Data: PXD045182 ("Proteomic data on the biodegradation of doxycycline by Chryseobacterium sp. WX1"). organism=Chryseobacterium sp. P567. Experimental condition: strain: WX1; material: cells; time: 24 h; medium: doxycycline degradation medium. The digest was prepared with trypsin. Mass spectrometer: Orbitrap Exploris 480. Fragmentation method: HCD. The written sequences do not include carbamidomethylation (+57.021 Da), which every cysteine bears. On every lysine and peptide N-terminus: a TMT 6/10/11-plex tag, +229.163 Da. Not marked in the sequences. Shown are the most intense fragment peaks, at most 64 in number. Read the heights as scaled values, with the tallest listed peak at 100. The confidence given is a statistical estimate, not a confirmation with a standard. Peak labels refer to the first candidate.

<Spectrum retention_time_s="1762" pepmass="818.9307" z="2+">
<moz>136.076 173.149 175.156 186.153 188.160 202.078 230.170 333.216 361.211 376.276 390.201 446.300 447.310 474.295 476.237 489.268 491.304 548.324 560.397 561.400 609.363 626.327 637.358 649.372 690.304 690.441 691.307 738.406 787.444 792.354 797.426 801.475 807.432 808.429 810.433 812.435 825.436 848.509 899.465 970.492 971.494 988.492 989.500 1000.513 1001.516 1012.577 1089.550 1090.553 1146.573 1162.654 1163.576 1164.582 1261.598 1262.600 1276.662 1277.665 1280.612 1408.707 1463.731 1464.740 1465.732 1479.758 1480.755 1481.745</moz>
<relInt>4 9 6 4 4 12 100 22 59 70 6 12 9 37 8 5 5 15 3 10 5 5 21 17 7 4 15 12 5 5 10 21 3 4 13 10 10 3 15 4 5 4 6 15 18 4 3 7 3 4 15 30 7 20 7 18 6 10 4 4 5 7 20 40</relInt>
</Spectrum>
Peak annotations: imm. Y at 136.076; tag ion at 230.170; a1+ at 333.216; b1+ at 361.211; y1+ at 376.276; a2+ at 446.300; b2+ at 474.295; y2+ at 491.304; y3+ at 548.324; a3+ at 609.363; b3+ at 637.358; y4+ at 649.372; b4+ at 738.406; b5-H2O+ at 807.432; b5-H2O+ iso1 at 808.429; y5+ at 812.435; b5+ at 825.436; y6+ at 899.465; b6-H2O+ at 970.492; b6+ at 988.492; y7+ at 1000.513; y7+ iso1 at 1001.516; b7+ at 1089.550; b8+ at 1146.573; y8+ at 1163.576; b9+ at 1261.598; y9+ at 1276.662
Peptide: MIYTSYTGDK
ID confidence: fairly confident, 90%
Close rivals: -
Modifications: only the fixed ones | Chemical formula: C68[13C]8H119N13[15N]2O22S | Calculated mass: 1635.8584 Da | Share of listed intensity explained: 58% | Backbone bonds with an ion: 9 of 9 | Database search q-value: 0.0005 | Protein: S9 family peptidase (EU348_11230, A0A411DMX8) | Neutral mass: 1635.847 Da | Residues whose order the peaks leave open: none